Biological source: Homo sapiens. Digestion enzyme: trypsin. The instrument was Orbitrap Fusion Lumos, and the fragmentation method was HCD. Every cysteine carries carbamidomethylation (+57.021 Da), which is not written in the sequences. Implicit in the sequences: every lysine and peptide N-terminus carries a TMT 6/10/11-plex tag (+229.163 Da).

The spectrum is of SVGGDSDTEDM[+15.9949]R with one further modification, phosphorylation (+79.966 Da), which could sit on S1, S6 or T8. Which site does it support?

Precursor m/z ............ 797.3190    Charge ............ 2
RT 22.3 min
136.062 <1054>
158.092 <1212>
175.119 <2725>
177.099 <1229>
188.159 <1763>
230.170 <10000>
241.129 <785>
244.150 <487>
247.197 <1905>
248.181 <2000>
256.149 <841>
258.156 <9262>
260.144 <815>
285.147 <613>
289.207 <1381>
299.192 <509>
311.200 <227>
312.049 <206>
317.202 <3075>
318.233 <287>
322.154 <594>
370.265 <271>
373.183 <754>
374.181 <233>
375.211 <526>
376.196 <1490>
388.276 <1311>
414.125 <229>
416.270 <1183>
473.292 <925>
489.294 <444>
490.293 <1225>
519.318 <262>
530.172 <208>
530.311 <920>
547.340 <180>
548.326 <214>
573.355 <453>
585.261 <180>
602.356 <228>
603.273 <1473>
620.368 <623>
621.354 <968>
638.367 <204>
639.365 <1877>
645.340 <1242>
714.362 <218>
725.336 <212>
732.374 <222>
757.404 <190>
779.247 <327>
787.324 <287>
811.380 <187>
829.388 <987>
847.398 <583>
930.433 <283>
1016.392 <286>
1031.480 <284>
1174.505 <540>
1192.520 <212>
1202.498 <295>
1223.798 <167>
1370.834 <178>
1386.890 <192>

b6 at 732.374 and b7 at 847.398 can be explained by T8 but not by S6. Fits T8, not S1: b1 at 317.202, b2 at 416.270 and b5 at 645.340. Localized to T8: SVGGDSDT[+79.9663]EDM[+15.9949]R.

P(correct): 0.95
Annotated peaks:
175.119  y1
322.154  y2
317.202  b1
416.270  b2
473.292  b3
530.311  b4
645.340  b5
732.374  b6
847.398  b7
158.092  y1-NH3
258.156  y2-CH4SO
373.183  y3-CH4SO
714.362  b6-H2O
829.388  b7-H2O
930.433  b8-H3PO4
1174.505  b10-H3PO4
289.207  a1
388.276  a2
230.170  intact tag